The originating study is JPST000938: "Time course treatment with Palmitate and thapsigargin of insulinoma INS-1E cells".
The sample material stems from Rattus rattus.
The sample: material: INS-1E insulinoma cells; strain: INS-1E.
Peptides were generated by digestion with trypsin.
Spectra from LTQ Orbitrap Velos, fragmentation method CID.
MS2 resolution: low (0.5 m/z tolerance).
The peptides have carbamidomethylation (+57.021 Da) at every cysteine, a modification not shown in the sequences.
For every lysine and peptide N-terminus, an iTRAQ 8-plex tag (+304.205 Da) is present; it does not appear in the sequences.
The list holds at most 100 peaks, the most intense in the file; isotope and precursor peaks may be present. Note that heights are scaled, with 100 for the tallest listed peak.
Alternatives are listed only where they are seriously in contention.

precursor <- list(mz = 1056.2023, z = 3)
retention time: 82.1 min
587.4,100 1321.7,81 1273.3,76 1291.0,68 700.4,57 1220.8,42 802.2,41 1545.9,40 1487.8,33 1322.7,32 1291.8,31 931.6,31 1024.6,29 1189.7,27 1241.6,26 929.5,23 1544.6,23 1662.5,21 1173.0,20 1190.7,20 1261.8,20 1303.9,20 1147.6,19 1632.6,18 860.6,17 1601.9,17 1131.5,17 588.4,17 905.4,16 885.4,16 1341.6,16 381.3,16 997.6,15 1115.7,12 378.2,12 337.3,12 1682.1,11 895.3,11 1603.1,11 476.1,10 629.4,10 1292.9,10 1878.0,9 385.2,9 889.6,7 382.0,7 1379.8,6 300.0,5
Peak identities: 587.4 is y5+, 700.4 is y6+, 929.5 is y8+, 1189.7 is y10+, 1601.9 is y14+, 860.6 is b5+, 931.6 is b6+, 1220.8 is b9+, 1321.7 is b10+, 889.6 is b14++, 385.2 is y3-H2O+, 1024.6 is y9-H2O+, 1487.8 is b25-H2O++, 1291.0 is b21++ or y11+, 588.4 is y5+ isotope, 1190.7 is y10+ isotope, 1322.7 is b10+ isotope
Peptide: ELAQNASSDTPM(+15.99)DPVTFIQTLPSDLR (highly likely)
Chemical formula: C129[13C]7H220N35[15N]O48S
Precursor mass error: +1.4 ppm
Matched intensity: 52%
Bonds covered: 10 of 25
Observed mass: 3165.585 Da
Order not fixed by the main ion series: E1-N5, S7-D9, P11-M12, D13-P14, V15-T16, F17-I18, Q19-T20, P22-R26